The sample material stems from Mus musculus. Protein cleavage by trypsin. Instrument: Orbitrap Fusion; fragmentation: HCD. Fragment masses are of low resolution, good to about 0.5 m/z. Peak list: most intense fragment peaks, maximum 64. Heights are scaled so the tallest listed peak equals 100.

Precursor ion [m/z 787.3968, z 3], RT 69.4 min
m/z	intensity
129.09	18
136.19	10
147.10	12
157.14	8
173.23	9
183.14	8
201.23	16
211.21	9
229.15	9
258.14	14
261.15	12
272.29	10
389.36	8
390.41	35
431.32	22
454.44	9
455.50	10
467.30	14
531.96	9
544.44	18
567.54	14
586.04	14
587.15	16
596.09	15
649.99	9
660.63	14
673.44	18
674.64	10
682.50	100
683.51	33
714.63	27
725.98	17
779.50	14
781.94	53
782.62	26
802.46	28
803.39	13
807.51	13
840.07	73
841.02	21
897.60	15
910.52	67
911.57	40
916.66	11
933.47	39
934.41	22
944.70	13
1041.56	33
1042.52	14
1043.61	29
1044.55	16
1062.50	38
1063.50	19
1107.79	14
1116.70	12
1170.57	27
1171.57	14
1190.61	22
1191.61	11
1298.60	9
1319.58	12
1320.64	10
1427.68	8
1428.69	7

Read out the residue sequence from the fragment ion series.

The precursor at m/z 787.3968, charge 3+, has a neutral mass of 2359.169 Da.

The y ladder begins at 19.018 (water plus a proton) and is read from the C-terminus:
y1 147.10: +128.08 = K/Q
y3 431.32: +284.22 = maybe F + H, or H + M(+15.99), or K/Q + R; order not shown
y4 544.44: +113.12 = L/I
y5 673.44: +129.00 = E
y6 802.46: +129.02 = E
y7 933.47: +131.01 = M
y8 1062.50: +129.03 = E
y9 1190.61: +128.11 = K/Q
y10 1319.58: +128.97 = E
From the final y ion to the whole peptide (MH+): 1040.60 = unidentified residues

b ladder, starting at 1.007 for a proton, read from the N-terminus:
b(n) 454.44: +453.43 = unidentified residues
b(n) 567.54: +113.10 = L/I
b(n) 682.50: +114.96 = D
b(n) 779.50: +97.00 = P
b(n) 910.52: +131.02 = M
b(n) 1041.56: +131.04 = M
b(n) 1170.57: +129.01 = E
b(n) 1298.60: +128.03 = K/Q
b(n) 1427.68: +129.08 = E

These singly charged ions give only part of the sequence: [453.43]LDPMME(K/Q)EMEEL[284.22](K/Q). L = Leu or Ile.

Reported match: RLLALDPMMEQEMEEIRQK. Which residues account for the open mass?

The gap of 453.43 is RLLA, calculated 453.306.
The gap of 284.22 is RQ, calculated 284.160.
Calculated mass 2359.170 Da; observed 2359.169 Da.

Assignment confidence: 99%
Explained peaks:
147.10,y1 +K
431.32,y3 +RQ
544.44,y4 +I
673.44,y5 +E
802.46,y6 +E
933.47,y7 +M
467.30,y7²⁺
1062.50,y8 +E
531.96,y8²⁺
1190.61,y9 +Q
596.09,y9²⁺
1319.58,y10 +E
660.63,y10²⁺
725.98,y11²⁺ +M
840.07,y13²⁺ +PM
897.60,y14²⁺ +D
454.44,b4
567.54,b5 +L
682.50,b6 +D
779.50,b7 +P
390.41,b7²⁺
910.52,b8 +M
1041.56,b9 +M
1170.57,b10 +E
586.04,b10²⁺
1298.60,b11 +Q
649.99,b11²⁺
1427.68,b12 +E
714.63,b12²⁺
1043.61,b17²⁺
1107.79,b18²⁺ +Q
258.14,y2-NH3
129.09,a1 or y1-H2O
683.51,b6 M+1
803.39,y6 M+1
911.57,b8 M+1
934.41,y7 M+1
1042.52,b9 M+1
1063.50,y8 M+1
1171.57,b10 M+1
1191.61,y9 M+1
1320.64,y10 M+1
1428.69,b12 M+1